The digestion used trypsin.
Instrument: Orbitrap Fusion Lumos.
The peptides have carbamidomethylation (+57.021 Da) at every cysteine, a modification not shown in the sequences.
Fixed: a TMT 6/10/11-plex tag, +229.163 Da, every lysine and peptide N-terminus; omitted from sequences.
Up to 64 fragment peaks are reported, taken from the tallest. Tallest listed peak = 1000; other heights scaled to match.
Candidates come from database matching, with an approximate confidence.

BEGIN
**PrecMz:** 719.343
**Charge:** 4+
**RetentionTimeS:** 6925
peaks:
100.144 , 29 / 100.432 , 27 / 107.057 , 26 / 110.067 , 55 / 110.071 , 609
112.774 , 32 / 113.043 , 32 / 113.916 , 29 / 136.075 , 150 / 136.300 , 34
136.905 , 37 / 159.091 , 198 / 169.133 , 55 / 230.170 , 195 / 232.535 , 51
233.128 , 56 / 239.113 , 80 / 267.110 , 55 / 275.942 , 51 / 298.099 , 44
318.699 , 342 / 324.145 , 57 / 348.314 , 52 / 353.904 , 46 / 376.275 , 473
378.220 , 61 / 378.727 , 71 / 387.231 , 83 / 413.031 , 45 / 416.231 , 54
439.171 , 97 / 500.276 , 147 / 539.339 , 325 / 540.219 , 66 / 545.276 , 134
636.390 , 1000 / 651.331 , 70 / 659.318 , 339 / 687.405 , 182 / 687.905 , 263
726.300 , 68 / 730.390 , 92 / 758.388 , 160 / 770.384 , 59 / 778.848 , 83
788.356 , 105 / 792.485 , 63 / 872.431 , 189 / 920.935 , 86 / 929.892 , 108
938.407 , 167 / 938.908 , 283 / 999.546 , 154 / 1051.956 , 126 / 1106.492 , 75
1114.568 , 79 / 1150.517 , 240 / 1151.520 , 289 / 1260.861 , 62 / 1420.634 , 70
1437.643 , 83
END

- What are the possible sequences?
  - EGENVNYDWTHWDPEHPYK [99%]

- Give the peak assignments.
  H immonium at 110.071, Y immonium at 136.075, W immonium at 159.091, tag ion at 230.170, TH internal at 239.113, EH internal at 267.110, y3(2+) at 318.699, HW internal at 324.145, y1 at 376.275, y4(2+) at 387.231, b2 at 416.231, HWD internal at 439.171, y6(2+) at 500.276, y2 at 539.339, DWTH internal at 540.219, b3 at 545.276, y3 at 636.390, b4 at 659.318, a5 at 730.390, b5 at 758.388, b11-H2O(2+) at 778.848, b6 at 872.431, b13-NH3(2+) at 929.892, b13(2+) at 938.407, b13(2+) isotope at 938.908, y6 at 999.546, y7 at 1114.568, b8 at 1150.517, b8 isotope at 1151.520, b10 at 1437.643

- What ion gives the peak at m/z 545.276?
  Identity of m/z 545.276: b3 - the first 3 residues (EGE), charge 1+.

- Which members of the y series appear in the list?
  y1, y2, y3, y4, y6 and y7.

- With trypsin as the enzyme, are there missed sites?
  The peptide contains none.